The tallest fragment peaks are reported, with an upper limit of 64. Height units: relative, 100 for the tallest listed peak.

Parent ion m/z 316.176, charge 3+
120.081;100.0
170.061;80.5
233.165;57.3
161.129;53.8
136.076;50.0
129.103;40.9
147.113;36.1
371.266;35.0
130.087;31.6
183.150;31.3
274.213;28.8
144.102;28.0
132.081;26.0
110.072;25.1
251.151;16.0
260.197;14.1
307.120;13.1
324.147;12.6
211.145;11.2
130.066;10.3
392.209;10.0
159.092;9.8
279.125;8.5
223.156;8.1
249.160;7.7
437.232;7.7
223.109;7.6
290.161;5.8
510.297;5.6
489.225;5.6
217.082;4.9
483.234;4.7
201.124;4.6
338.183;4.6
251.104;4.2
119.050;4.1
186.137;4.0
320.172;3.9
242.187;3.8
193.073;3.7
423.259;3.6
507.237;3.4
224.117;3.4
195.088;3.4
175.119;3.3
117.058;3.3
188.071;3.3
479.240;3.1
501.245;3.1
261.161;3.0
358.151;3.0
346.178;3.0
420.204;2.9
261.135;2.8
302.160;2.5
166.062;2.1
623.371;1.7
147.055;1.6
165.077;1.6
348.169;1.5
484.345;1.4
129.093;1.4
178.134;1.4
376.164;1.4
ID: WHLSYIK - secure, 99%
Modifications: none; Molecular formula: C47H67N11O10; Monoisotopic mass: 945.5072 Da; Intensity explained: 29%; Cleavages seen: 5 of 6; Protein: Chitin synthase 1 (chs-1, P29070); Position in protein: 514-520; Precursor neutral mass: 945.506 Da; Order taken from the database: W1-H2
Explained peaks: {"110.07": "imm H", "129.10": "y1-H2O", "130.09": "y1-NH3", "136.08": "imm Y", "147.11": "y1", "159.09": "imm W", "242.19": "y2-H2O", "260.20": "y2", "320.17": "internal HLS-H2O", "324.15": "b2", "338.18": "internal HLS", "423.26": "y3", "437.23": "b3", "501.25": "internal HLSY", "510.30": "y4", "623.37": "y5"}

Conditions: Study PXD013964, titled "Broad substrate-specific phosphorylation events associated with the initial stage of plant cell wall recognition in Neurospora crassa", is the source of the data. The sample was prepared from Neurospora crassa. Sample conditions: strain: FGSC 2489; genotype: wild type; medium: Vogel's salts, pre-grown on 2% sucrose; treatment: D-xylose; dose: 2 mM; time: 2 minute. Proteolysis was carried out with trypsin. Instrument for these spectra: Q Exactive.